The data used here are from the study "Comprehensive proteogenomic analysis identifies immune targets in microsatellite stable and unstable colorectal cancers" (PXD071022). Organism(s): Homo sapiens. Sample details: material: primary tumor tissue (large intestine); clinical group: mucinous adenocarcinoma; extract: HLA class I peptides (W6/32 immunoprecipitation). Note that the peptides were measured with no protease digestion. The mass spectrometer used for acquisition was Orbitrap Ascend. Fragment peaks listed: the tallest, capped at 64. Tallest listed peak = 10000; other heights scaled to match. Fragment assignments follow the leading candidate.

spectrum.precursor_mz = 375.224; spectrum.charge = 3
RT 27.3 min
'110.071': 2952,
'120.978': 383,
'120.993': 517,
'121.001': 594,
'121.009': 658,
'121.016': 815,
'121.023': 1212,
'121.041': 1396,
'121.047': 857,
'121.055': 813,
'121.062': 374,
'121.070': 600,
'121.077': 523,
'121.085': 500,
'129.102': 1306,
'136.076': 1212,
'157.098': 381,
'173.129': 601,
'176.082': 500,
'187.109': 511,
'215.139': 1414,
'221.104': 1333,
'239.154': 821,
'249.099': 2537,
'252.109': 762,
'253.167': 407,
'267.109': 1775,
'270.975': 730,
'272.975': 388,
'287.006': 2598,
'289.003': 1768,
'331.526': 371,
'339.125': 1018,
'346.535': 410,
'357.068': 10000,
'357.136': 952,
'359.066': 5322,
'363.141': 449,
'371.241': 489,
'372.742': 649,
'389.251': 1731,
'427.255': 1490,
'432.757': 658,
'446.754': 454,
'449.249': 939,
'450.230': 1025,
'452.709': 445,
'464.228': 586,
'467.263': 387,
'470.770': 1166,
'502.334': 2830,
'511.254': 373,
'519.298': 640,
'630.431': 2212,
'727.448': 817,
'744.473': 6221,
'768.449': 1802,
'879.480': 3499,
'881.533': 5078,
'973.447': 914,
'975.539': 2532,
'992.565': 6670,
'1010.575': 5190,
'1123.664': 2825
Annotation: b(8)+ at 992.565 | y(6)+ at 744.473 | y(8)+ at 1010.575 | y(7)+ at 881.533 | H immonium at 110.071 | y(4)+ at 502.334 | parent+ at 1123.664 | b(8)-NH3+ at 975.539 | y(5)+ at 630.431 | y(3)+ at 389.251 | a(2)+ at 215.139 | y(6)-NH3+ at 727.448 | y(7)-NH3++ at 432.757 | y(6)++ at 372.742 | y(3)-H2O+ at 371.241
Assignment: IEHNKLRTI - secure, 99%
Mods: none; Share of listed intensity explained: 42%; Bonds covered: 7 of 8; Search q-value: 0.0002; Taxon: Homo sapiens; Measured neutral mass: 1122.650 Da; Order taken from the database: R7-T8